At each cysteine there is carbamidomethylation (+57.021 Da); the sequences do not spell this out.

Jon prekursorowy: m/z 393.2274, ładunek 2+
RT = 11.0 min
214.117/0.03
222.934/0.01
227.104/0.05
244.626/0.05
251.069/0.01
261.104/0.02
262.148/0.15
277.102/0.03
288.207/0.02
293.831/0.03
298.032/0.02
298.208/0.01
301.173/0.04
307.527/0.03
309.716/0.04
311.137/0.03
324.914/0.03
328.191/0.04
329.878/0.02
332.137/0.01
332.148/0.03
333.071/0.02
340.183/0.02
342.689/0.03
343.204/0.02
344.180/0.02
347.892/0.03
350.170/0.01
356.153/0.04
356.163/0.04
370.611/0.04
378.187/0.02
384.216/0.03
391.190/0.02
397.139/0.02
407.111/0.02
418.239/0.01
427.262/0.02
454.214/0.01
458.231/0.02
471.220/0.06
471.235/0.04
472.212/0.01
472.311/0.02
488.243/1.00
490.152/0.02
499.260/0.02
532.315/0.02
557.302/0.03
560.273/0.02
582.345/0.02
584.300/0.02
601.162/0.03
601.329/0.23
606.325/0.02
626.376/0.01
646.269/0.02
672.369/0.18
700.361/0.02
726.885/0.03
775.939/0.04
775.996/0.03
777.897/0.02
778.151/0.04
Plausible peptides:
- IAIPESR, probability 98%
Calculated monoisotopic mass: 784.4443 Da
Precursor mass error: -5.2 ppm
Intensity explained: 60%
Bonds covered: 5 of 6
Source protein: photosystem I (psaB, D9IXI4)
Protein positions: 599-605
Termini: one end was not made by the enzyme
Annotation: [(227.10, "PE internal"), (244.63, "y(4)(2+)"), (262.15, "y(2)"), (298.21, "b(3)"), (301.17, "y(5)(2+)"), (340.18, "IPE internal"), (384.22, "precursor-H2O(2+)"), (391.19, "y(3)"), (471.22, "y(4)-NH3"), (488.24, "y(4)"), (584.30, "y(5)-NH3"), (601.33, "y(5)"), (672.37, "y(6)")]

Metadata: Taxon: Chromera velia. Conditions of this sample: extract: in-gel tryptic digest. For digestion, trypsin was used. Data were collected on timsTOF SCP.